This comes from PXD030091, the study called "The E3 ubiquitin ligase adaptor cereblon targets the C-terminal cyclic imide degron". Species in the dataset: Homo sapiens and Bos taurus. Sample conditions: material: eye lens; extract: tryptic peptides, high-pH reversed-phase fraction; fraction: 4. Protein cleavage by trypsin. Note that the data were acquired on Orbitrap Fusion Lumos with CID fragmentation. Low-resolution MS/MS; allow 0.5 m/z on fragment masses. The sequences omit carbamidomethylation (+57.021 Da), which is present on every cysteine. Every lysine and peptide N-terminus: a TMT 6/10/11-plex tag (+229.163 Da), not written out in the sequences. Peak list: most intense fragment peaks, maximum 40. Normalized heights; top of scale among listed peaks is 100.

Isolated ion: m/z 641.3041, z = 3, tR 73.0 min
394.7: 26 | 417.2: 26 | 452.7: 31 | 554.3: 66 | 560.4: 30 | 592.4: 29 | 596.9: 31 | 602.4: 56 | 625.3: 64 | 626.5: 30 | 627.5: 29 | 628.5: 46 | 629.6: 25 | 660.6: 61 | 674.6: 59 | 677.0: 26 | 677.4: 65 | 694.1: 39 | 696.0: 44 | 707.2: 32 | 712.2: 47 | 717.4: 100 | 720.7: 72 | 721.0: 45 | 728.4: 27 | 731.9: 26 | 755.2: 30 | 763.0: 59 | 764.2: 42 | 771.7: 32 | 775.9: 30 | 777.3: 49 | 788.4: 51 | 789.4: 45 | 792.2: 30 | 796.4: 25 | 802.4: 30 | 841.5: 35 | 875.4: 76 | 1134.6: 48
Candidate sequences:
1. WDAWSGSN(+0.98)AYHIER, probability 0.95
Modifications: deamidation on N8; Calculated monoisotopic mass: 1920.8958 Da; Precursor error: -2.8 ppm; Matched intensity: 28%; Cleavages seen: 6 of 13; Observed mass: 1920.890 Da
Fragment matches: 417.2 (y3) | 554.3 (y4) | 717.4 (y5) | 452.7 (y7++) | 602.4 (b3) | 875.4 (b5) | 394.7 (y6++ or b4++) | 788.4 (y6 or b4) | 1134.6 (y10 or b8)